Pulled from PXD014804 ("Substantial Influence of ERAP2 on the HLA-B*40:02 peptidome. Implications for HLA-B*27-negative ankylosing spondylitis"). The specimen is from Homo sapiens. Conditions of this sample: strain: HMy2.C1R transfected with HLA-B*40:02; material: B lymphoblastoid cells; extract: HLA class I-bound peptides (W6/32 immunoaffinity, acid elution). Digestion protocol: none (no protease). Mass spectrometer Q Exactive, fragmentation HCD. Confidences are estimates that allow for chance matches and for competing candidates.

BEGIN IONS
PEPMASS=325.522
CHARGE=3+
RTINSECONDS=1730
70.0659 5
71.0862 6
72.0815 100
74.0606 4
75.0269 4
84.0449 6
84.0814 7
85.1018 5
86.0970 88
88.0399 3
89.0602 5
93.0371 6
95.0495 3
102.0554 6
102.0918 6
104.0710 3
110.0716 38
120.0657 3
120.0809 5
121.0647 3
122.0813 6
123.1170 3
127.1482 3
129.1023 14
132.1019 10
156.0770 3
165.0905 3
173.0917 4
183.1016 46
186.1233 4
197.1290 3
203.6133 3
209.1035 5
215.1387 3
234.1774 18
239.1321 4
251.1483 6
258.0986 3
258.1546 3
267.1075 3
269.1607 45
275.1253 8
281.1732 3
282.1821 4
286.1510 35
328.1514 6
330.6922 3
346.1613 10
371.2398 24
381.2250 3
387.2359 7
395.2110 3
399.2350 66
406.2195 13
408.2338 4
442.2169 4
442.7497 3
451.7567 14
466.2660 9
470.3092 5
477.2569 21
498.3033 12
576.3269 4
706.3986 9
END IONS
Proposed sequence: RELVAHHL
P(correct): 99%
Formula: C43H71N15O11
Theoretical neutral mass: 973.5457 Da
Bonds covered: 6 of 7
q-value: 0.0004
Neutral mass: 973.544 Da
Ion assignments:
ion	m/z
y1	132.10
y2	269.16
y3	406.22
y3++	203.61
y4	477.26
y4++	239.13
y5	576.33
b2	286.15
b3	399.24
b4	498.30
b6	706.40
y2-H2O	251.15
b3-H2O	381.23
a2	258.15
a3	371.24
a4	470.31
internal AH	209.10
internal HH	275.13
internal AHH	346.16
immonium V	72.08
immonium E-H2O	84.04
immonium L/I	86.10
immonium E	102.06
immonium H	110.07